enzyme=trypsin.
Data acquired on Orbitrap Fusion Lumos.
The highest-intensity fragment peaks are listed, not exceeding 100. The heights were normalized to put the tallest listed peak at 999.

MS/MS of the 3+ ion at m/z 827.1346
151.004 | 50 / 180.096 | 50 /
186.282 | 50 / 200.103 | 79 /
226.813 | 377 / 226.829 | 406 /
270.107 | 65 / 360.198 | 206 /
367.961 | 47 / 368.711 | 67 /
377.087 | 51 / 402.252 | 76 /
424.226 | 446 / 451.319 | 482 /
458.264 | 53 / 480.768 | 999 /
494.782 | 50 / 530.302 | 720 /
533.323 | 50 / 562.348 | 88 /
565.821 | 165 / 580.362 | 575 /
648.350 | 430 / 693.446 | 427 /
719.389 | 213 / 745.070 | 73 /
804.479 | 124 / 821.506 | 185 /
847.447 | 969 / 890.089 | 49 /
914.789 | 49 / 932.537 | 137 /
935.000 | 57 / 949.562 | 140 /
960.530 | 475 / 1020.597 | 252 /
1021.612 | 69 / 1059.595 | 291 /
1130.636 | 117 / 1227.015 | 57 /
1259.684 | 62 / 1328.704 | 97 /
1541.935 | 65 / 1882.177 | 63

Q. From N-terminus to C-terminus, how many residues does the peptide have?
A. Its length is 17 residues.

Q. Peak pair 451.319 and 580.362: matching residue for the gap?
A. The residue matching the gap of 129.043 is glutamate (E), residue mass 129.043.

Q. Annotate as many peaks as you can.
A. 451.319 = y1+ +K(tmtpro), 580.362 = y2+ +E, 693.446 = y3+ +L, 821.506 = y4+ +Q, 949.562 = y5+ +Q, 1020.597 = y6+ +A, 533.323 = b2+ +(tmtpro)-DL, 648.350 = b3+ +D, 719.389 = b4+ +A, 847.447 = b5+ +Q, 960.530 = b6+ +L, 1059.595 = b7+ +V, 1130.636 = b8+ +A, 1259.684 = b9+ +E, 562.348 = y2-H2O+, 804.479 = y4-NH3+, 402.252 = y4-H2O++, 932.537 = y5-NH3+, 1328.704 = b10-H2O+, 200.103 = int AQ

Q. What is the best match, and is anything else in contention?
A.
1. (tmtpro)-DLDAQLVAESIAQQLEK(tmtpro), confident, 99%

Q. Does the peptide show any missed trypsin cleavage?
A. None present.

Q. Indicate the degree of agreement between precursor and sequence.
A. Computed m/z 827.1348, giving -0.3 ppm error.